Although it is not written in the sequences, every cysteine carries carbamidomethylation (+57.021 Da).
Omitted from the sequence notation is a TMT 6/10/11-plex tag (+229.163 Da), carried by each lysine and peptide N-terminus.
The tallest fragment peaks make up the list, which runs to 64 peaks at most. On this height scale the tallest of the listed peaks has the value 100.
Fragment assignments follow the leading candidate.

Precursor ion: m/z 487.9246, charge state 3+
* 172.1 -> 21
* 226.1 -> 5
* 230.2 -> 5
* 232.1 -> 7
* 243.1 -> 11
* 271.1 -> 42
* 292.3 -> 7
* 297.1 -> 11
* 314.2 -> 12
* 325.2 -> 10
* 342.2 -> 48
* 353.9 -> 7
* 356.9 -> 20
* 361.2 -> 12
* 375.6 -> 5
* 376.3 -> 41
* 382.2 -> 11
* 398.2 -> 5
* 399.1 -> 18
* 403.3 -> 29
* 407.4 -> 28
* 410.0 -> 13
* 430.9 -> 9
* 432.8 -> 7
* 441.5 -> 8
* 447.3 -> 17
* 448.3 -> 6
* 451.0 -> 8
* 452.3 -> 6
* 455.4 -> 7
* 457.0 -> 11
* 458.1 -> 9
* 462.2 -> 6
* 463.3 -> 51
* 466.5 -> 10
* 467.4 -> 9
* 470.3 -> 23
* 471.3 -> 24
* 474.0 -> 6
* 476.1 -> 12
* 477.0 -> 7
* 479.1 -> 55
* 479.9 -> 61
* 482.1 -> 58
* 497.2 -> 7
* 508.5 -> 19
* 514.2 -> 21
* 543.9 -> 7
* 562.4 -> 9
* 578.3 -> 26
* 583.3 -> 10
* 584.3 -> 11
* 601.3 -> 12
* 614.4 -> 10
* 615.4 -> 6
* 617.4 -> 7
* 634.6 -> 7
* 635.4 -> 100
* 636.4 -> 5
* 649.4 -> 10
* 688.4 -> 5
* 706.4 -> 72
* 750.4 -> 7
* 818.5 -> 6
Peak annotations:
376.3	y1
447.3	y2
562.4	y3
649.4	y4
325.2	y4²⁺
750.4	y5
583.3	b3
292.3	b3²⁺
356.9	b4²⁺
407.4	b5²⁺
508.5	b7²⁺
543.9	b8²⁺
482.1	precursor-H2O³⁺
448.3	y2 iso1
Proposed peptide: SEHETSDAK
Certainty: confident
PTMs: only the fixed ones | Calculated monoisotopic mass: 1460.7513 Da | Error: +0.5 ppm | Intensity explained: 22% | Source protein: Ubiquitin carboxyl-terminal hydrolase 8 (USP8, P40818) | Residues: 557-565 | Observed mass: 1460.752 Da

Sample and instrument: Derived from Homo sapiens. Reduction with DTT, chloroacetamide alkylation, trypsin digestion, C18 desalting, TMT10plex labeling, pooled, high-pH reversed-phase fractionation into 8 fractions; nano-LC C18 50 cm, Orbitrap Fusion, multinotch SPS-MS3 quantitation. Protease used: trypsin. Which instrument and fragmentation? Orbitrap Fusion and CID. Fragment m/z values are accurate only to about 0.5.